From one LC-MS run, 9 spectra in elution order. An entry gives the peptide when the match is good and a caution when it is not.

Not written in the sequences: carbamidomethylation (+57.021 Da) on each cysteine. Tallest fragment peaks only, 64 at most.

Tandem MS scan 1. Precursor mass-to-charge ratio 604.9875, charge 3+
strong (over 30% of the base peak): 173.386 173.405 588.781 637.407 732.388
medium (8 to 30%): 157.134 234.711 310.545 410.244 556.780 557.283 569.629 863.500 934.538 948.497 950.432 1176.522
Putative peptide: KVNPVVPEAM(+15.99)CQVVAR, probability 0.90
Protein's organism: Ferrimicrobium acidiphilum
Residues the ladder does not order: K1-V6, P7-E8, C11-R16
Peaks accounted for: b6 637.407; y10++ 588.781; y6 732.388; b8 863.500; y10-CH4SO++ M+1 557.283; b9 934.538; y10-CH4SO++ 556.780; int(VNPV) 410.244

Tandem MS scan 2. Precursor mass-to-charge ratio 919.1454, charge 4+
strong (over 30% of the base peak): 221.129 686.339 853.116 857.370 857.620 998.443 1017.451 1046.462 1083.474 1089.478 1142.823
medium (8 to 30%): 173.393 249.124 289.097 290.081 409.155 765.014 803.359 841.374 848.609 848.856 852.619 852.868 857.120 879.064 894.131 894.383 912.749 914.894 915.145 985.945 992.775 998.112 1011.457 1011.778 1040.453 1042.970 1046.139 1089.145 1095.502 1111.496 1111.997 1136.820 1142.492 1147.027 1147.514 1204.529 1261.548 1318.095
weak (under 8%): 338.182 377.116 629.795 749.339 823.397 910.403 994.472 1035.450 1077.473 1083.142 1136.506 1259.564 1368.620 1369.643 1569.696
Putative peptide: TFCQSGPCTINN(+0.98)AHNTESFTFYTGNHPHNYR, probability 0.65; or TFCQSGPCTINNAHN(+0.98)TESFTFYTGNHPHNYR, probability 0.20; or TFCQSGPCTIN(+0.98)NAHNTESFTFYTGNHPHNYR, probability 0.05
Protein's organism: Ferrimicrobium acidiphilum
Peaks accounted for for the leading candidate: y27+++ 1046.462; y26+++ 1017.451; y29+++ M+1 1142.823; y29++++ M+2 857.620; y25+++ 998.443; a2 221.129; y29++++ M+1 857.370; y28+++ M+1 1089.478; y5 686.339; y21++ 1261.548; y29+++ 1142.492; b2 249.124; y29++++ 857.120; b3 409.155; int(CQ) 289.097; y20++ 1204.529; y21+++ 841.374; y28+++ 1089.145; precursor-NH3++++ M+1 915.145; precursor-NH3++++ 914.894; y18++ M+1 1111.997; y22+++ 879.064; y17++ 1042.970; y23+++ 912.749; y16++ 985.945; y20+++ 803.359; y22++ 1318.095; y19++ 1147.027; y18++ 1111.496; y9 1095.502; y19+++ 765.014; y23++ 1368.620; y6 823.397; y10++ 629.795; y2 338.182; y8 994.472

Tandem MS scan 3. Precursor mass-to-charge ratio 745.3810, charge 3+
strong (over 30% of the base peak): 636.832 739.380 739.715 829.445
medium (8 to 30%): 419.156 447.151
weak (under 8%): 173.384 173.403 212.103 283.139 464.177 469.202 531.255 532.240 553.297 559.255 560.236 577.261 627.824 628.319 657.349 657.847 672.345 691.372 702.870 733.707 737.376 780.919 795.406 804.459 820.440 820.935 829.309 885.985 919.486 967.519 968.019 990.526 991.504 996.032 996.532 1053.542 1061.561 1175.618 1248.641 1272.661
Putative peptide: QN(+0.98)GYIPGVRPGQATQQYLSR, probability 0.90
Protein's organism: Ferrimicrobium acidiphilum
Residues the ladder does not order: G7-V8, P10-R20
Peaks accounted for: y15++ 829.445; precursor-NH3+++ 739.715; precursor-H2O+++ 739.380; b4-NH3 447.151; y16++ 885.985; y18++ M+1 996.532; y19++ 1053.542; y17++ M+1 968.019; y18++ 996.032; y17++ 967.519; y14++ 780.919; b5-NH3 560.236; y15-NH3++ 820.935; y12++ 702.870; b5 577.261; y11 1248.641; b5-H2O 559.255; b4 464.177; int(PGQ) 283.139; y15-H2O++ 820.440

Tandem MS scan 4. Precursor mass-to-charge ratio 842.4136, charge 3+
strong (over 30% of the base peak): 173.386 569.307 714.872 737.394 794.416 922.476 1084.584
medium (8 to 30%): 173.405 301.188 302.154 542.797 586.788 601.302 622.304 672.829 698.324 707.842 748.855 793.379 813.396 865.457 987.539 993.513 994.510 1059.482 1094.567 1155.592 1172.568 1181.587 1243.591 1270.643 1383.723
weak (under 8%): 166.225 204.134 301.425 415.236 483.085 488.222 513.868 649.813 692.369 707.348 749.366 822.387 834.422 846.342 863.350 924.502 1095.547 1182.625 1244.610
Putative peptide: TTN(+0.98)GTNWSPVLATSTAGAGPAPGNPGK, probability 0.70; or TTNGTN(+0.98)WSPVLATSTAGAGPAPGNPGK, probability 0.20
Protein's organism: Ferrimicrobium acidiphilum
Peaks accounted for for the leading candidate: y9 794.416; y8 737.394; y11 922.476; y6 569.307; y3 301.188; b10 1059.482; b11 1172.568; y12 M+1 994.510; y12 993.513; y10 865.457; b12 1243.591; y14 1181.587; y13 1094.567; b8 863.350; b8-NH3 846.342; y4 415.236; y24-H2O++ 1095.547; y2 204.134

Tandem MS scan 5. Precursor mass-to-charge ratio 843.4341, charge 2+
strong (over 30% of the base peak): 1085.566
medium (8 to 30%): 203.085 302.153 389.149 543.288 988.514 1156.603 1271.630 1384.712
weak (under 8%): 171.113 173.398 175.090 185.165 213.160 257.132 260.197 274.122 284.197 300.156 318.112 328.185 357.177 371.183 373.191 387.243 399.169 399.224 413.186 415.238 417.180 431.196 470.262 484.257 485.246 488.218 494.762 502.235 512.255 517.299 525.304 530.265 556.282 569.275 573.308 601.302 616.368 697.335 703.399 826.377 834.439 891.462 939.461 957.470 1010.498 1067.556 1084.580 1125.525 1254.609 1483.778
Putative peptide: MAVLDAPPGMSVQ(+0.98)QIK, probability 0.55; or MAVLDAPPGMSVQQ(+0.98)IK, probability 0.45
Protein's organism: Ferrimicrobium acidiphilum
Peaks accounted for for the leading candidate: y10 1085.566; y12 1271.630; y11 1156.603; y9 988.514; b3 302.153; y10++ 543.288; b2 203.085; y13 1384.712; y8 891.462; b5 530.265; y10-H2O 1067.556; int(VLD) 328.185; a2 175.090; b6 601.302; y6 703.399; int(AVLD) 399.224; int(VQ(+0.98)QI) 470.262; b5-H2O 512.255; y4 517.299; a6 573.308; int(LDA) 300.156; b4 415.238; y9++ 494.762; y7 834.439; int(VQ(+0.98)Q) 357.177; y2 260.197; int(VL) 213.160; int(PPGMSV) 569.275; y5 616.368; a4 387.243; int(VL-CO) 185.165; int(AVL) 284.197; y14 1483.778; int(AV) 171.113; y12-NH3 1254.609

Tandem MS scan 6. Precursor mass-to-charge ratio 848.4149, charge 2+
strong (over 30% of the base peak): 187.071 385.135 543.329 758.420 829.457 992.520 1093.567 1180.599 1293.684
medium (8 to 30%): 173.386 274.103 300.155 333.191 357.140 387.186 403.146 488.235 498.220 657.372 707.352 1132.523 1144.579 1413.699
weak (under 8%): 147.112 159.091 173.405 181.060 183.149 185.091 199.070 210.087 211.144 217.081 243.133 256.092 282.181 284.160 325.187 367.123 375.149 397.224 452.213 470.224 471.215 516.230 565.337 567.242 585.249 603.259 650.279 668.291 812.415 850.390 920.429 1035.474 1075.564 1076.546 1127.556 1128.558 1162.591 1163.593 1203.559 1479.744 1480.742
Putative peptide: ESGQ(+0.98)LSTYATNPLWK, probability 0.99
Protein's organism: Ferrimicrobium acidiphilum
Residues the ladder does not order: E1-S2, P12-L13
Peaks accounted for: y10 1180.599; y4 543.329; y7 829.457; y9 1093.567; y8 992.520; int(GQ(+0.98)) 187.071; b4-H2O 385.135; y11 1293.684; y6 758.420; b4 403.146; y2 333.191; b3 274.103; b5-H2O 498.220; y5 657.372; int(GQ(+0.98)L) 300.155; int(SGQ(+0.98)L) 387.186; a5 488.235; b5 516.230; b6-H2O 585.249; y10-H2O M+1 1163.593; int(Q(+0.98)L) 243.133; y1 147.112; b3-H2O 256.092; y10-H2O 1162.591; b2-H2O 199.070; b2 217.081; y13 M+1 1480.742; int(PL) 211.144; y13 1479.744; int(PLW) 397.224; Imm-W 159.091; a4 375.149; int(PL-CO) 183.149; y9-H2O 1075.564; b6 603.259; y9-NH3 1076.546; int(NPL) 325.187

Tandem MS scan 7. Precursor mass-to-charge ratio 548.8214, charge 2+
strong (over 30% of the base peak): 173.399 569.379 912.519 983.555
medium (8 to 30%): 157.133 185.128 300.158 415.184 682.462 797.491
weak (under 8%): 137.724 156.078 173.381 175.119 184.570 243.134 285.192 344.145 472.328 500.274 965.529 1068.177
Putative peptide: LAN(+0.98)DLPALIR, probability 0.99
Protein's organism: Ferrimicrobium acidiphilum
Residues the ladder does not order: A7-I9
Peaks accounted for: y5 569.379; y8 912.519; y9 983.555; y6 682.462; y7 797.491; a2 157.133; b4 415.184; b2 185.128; b3 300.158; y5++ 285.192; y1 175.119; int(N(+0.98)DL) 344.145; y4 472.328

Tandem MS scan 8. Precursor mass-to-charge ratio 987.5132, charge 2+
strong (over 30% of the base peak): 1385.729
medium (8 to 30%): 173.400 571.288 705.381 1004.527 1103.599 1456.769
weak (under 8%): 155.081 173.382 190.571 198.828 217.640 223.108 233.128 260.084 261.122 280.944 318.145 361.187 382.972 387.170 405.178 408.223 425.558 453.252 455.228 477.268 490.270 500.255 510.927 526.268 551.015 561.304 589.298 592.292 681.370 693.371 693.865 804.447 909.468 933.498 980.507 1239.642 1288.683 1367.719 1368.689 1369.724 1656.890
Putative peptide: GPYSLAPNAVAEVIDTQTK, probability 0.99
Protein's organism: Ferrimicrobium acidiphilum
Residues the ladder does not order: G1-P2, N8-A9, T16-K19
Peaks accounted for: y13 1385.729; y14 1456.769; b6-H2O 571.288; y9 1004.527; y10 1103.599; y6 705.381; b6 589.298; y5 592.292; y7 804.447; y13++ 693.371; b3 318.145; y12 1288.683; y4 477.268; int(PY-CO) 233.128; y8 933.498; y16 1656.890; a6 561.304; y13-NH3 1368.689; b2 155.081; b4 405.178; y13-H2O 1367.719; int(PY) 261.122; b4-H2O 387.170; b5-H2O 500.255

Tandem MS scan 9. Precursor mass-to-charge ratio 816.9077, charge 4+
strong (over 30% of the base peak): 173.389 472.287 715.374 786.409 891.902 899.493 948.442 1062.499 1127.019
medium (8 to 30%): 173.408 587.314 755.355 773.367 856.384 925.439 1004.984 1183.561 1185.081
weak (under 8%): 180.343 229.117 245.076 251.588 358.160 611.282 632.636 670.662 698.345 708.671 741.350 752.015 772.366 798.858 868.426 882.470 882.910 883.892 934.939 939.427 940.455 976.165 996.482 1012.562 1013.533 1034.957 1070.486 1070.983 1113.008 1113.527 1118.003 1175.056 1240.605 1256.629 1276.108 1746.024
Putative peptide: SVTEGHPDKMADQISDAILDEILAQDPISR, probability 0.90
Protein's organism: Ferrimicrobium acidiphilum
Residues the ladder does not order: S1-H6, P7-I14, S15-D16, P27-R30
Peaks accounted for: b21++ 1127.019; y7 786.409; b18++ 948.442; y8 899.493; y6 715.374; b17++ 891.902; b20++ 1062.499; y4 472.287; y5 587.314; b22++ 1183.561; b19++ 1004.984; b16++ 856.384; b14++ 755.355; y6-NH3 698.345; int(DE) 245.076; int(LD) 229.117; int(LDE) 358.160; y8-NH3 882.470; b6 611.282; b18+++ 632.636; b22-NH3++ 1175.056; b20+++ 708.671

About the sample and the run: Biological source: Ferrimicrobium acidiphilum DSM 19497. Conditions of this sample: run type: fraction series; strain: DSM 19497; material: cells; fraction: basic reverse phase fraction 10. Digested with trypsin. Instrument = Orbitrap Fusion; fragmentation = HCD.